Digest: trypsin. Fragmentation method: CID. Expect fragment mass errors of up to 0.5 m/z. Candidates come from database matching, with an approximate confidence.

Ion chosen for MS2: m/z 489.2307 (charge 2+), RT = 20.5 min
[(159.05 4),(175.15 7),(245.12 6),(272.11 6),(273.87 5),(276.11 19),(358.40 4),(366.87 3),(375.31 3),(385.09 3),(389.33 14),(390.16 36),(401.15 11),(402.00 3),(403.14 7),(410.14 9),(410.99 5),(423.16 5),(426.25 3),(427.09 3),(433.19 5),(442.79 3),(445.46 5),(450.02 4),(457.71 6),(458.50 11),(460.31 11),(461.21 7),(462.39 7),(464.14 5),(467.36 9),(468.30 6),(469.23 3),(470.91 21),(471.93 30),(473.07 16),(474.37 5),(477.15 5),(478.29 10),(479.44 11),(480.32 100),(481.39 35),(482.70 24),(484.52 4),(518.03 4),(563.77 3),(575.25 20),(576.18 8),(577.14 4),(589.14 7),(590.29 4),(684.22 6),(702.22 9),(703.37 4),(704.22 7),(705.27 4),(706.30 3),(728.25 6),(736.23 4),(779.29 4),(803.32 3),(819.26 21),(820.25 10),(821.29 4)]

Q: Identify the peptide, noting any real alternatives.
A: GTDEDALTR
Assignment confidence: 99%
Lower-ranked matches: n/a

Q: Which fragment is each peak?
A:
* 159.05 = b2
* 175.15 = y1
* 276.11 = y2
* 385.09 = b4-H2O
* 389.33 = y3
* 401.15 = y7-H2O++
* 403.14 = b4
* 410.14 = y7++
* 460.31 = y4
* 480.32 = p-H2O++
* 518.03 = b5
* 575.25 = y5
* 576.18 = y5 isotope
* 589.14 = b6
* 684.22 = b7-H2O
* 702.22 = b7
* 703.37 = b7 isotope
* 704.22 = y6
* 705.27 = y6 isotope
* 803.32 = b8
* 819.26 = y7
* 820.25 = y7 isotope

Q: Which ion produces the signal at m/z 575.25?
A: m/z 575.25, ion y5, the last 5 residues (DALTR), charge 1+.

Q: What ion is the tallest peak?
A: Peak m/z 480.32 -> p-H2O++: the whole peptide after loss of water.

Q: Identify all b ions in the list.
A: b2, b4, b5, b6, b7 and b8.